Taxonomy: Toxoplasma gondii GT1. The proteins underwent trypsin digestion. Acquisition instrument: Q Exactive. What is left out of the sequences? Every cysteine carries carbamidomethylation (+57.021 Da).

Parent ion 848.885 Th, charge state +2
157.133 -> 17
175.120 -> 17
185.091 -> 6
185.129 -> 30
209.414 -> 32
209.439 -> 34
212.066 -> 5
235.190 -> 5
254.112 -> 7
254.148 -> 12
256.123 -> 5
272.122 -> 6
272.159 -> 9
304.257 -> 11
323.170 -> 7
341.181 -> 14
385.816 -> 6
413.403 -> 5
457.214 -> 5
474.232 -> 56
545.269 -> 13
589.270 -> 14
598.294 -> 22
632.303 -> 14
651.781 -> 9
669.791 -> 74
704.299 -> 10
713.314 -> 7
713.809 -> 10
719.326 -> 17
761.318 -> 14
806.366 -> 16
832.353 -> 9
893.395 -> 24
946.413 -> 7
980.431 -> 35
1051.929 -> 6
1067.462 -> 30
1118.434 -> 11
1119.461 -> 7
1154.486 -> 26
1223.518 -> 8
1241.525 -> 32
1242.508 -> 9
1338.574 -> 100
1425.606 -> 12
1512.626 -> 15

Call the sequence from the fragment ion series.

A precursor at m/z 848.885 with charge 2+ means a neutral mass of 1695.755 Da.

From the C-terminus, the y series, with water plus one proton (19.018) as its origin:
y1 175.120: +156.102 = R
y ion 474.232: +299.112 = an unresolved gap
y ion 545.269: +71.037 = A
y ion 632.303: +87.034 = S
y ion 719.326: +87.023 = S
y ion 806.366: +87.040 = S
y ion 893.395: +87.029 = S
y ion 980.431: +87.036 = S
y ion 1067.462: +87.031 = S
y ion 1154.486: +87.024 = S
y ion 1241.525: +87.039 = S
y ion 1338.574: +97.049 = P
y ion 1425.606: +87.032 = S
y ion 1512.626: +87.020 = S
What remains between the final y ion and the whole peptide (MH+)? 184.14 = a mass that would fit A + L/I

Starting from a proton (1.007), the b series reads from the N-terminus:
b2 185.129: +184.122 = a mass that would fit A + L/I
b3 272.159: +87.030 = S
b ion 1223.518: +951.359 = an unresolved gap

These steps get as far as [184.122 Da]SSPSSSSSSSSA[299.112 Da]R, leaving the gaps open.

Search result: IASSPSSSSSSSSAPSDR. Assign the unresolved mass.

184.122 = IA (calculated 184.121)
299.112 = PSD (calculated 299.112)
Peptide mass: 1695.755 Da (calculated).

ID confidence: 99%
Annotation:
* 157.133 = a2
* 175.120 = y1
* 185.091 = internal SP
* 185.129 = b2
* 254.112 = internal SSP-18
* 254.148 = b3-18
* 272.122 = internal SSP
* 272.159 = b3
* 341.181 = b4-18
* 474.232 = y4
* 545.269 = y5
* 632.303 = y6
* 669.791 = y14^2
* 704.299 = y15-18^2
* 713.314 = y15^2
* 713.809 = y15^2 iso1
* 719.326 = y7
* 806.366 = y8
* 893.395 = y9
* 980.431 = y10
* 1067.462 = y11
* 1154.486 = y12
* 1223.518 = b14
* 1241.525 = y13
* 1338.574 = y14
* 1425.606 = y15
* 1512.626 = y16